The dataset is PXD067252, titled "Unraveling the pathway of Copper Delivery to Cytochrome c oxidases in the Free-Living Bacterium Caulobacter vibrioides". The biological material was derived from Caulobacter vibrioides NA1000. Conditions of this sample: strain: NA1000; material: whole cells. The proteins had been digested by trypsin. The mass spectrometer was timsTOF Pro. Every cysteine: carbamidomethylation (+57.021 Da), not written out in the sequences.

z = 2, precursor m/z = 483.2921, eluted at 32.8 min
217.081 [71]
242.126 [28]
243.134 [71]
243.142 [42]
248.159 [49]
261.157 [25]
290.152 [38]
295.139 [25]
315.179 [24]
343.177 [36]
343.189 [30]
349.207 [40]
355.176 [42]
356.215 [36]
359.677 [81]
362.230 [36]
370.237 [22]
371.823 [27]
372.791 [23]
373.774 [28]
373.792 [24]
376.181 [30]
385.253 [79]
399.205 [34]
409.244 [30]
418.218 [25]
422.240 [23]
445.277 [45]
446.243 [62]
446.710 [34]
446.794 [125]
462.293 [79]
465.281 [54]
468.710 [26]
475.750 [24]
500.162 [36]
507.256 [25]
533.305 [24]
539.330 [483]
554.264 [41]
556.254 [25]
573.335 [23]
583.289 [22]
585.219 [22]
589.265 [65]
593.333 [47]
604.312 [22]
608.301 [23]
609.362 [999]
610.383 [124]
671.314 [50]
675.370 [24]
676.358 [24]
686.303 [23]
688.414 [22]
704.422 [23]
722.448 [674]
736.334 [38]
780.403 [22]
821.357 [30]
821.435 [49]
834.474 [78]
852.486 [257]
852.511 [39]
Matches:
#1 IEIAGPPIR | almost certain, 98%
PTMs: none
Elemental formula: C44H76N12O12
Error: -1.0 ppm
Share of listed intensity explained: 24%
Bond coverage: 5 of 8
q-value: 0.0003
Organism: Caulobacter vibrioides
Precursor neutral mass: 964.570 Da
Order not fixed by the main ion series: G5-P6, P7-R9
Peak labels:
b2 243.134
b3 356.215
y7^2 362.230
y3 385.253
b4-H2O 409.244
y4-NH3 465.281
y5 539.330
y6-NH3 593.333
y8-H2O 834.474
y8 852.486